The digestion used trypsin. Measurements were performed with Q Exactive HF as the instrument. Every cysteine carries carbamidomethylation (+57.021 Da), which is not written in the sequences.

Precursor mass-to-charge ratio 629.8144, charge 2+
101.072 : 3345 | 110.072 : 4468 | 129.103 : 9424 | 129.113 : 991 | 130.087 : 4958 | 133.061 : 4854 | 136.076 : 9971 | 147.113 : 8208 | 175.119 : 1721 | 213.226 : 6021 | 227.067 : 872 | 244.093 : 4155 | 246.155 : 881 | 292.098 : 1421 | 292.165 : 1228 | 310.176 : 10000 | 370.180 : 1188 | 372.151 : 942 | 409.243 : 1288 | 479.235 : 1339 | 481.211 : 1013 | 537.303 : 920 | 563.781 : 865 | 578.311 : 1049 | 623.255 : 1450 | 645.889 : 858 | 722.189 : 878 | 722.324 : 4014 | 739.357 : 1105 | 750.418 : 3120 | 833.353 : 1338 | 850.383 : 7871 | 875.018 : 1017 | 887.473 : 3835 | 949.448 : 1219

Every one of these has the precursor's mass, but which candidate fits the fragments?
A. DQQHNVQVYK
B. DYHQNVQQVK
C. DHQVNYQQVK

Option A.

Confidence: almost certain
Marked peaks: 101.07 -> Q immonium, 110.07 -> H immonium, 129.10 -> y1-H2O, 130.09 -> y1-NH3, 136.08 -> Y immonium, 147.11 -> y1, 227.07 -> b2-NH3, 244.09 -> b2, 292.17 -> y2-H2O, 310.18 -> y2, 372.15 -> b3, 409.24 -> y3, 479.24 -> int QHNV, 537.30 -> y4, 563.78 -> y9-NH3(2+), 623.26 -> b5, 722.32 -> b6, 750.42 -> y6, 833.35 -> b7-NH3, 850.38 -> b7, 887.47 -> y7, 949.45 -> b8